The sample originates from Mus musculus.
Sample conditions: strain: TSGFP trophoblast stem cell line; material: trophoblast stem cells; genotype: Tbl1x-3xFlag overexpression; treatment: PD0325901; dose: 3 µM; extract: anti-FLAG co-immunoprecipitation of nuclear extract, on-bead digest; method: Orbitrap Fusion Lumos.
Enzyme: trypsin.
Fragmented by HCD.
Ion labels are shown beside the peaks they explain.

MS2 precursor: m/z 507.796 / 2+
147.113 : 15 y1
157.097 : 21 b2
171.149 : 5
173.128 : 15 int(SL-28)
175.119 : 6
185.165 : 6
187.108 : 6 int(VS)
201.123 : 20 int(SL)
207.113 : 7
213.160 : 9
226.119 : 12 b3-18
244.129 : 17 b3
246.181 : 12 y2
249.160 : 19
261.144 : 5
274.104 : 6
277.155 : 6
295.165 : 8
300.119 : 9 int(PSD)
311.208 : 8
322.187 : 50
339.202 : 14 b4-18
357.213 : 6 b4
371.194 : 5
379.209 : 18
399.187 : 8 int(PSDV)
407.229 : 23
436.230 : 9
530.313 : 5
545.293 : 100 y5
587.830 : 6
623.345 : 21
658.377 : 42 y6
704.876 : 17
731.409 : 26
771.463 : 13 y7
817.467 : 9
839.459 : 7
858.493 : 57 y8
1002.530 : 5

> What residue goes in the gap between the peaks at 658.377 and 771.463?
A gap of 113.086 fits leucine or isoleucine (L/I), residue mass 113.084.

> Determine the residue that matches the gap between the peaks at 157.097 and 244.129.
Difference 87.032, in line with serine (S) (residue mass 87.032).

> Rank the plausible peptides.
GVSLLPSDVK
Estimated probability: 0.99

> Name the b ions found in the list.
b2, b3 and b4.